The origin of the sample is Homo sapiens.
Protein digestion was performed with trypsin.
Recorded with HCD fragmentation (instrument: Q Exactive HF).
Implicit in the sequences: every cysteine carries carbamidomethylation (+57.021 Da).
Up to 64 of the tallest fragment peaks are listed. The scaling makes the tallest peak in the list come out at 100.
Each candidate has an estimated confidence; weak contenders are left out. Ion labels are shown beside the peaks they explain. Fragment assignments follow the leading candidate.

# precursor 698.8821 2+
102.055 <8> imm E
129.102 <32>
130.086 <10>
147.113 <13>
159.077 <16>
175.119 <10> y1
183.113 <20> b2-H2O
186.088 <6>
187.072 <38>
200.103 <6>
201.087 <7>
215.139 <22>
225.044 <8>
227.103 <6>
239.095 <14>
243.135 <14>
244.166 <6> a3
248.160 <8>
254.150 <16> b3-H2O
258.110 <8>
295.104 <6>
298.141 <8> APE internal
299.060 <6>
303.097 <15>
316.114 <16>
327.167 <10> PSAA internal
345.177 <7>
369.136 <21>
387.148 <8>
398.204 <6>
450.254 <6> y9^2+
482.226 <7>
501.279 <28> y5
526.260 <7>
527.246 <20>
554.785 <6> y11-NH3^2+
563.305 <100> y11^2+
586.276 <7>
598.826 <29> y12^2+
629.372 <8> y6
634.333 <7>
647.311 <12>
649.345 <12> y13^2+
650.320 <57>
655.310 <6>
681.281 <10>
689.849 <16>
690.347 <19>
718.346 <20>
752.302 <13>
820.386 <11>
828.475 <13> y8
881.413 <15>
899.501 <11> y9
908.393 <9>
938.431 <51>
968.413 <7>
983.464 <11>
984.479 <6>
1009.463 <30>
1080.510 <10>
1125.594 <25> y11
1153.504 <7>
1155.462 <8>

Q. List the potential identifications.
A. VTAPEAQAKPSAAR
How sure: firm
Apparently also in the isolation window: GEEAAGYAQESQR (2+, m/z 698.31): 187.072 = b2, 316.114 = b3, 387.148 = b4, 647.311 = y5, 718.346 = y6, 881.413 = y7, 938.431 = y8, 1009.463 = y9, 1080.510 = y10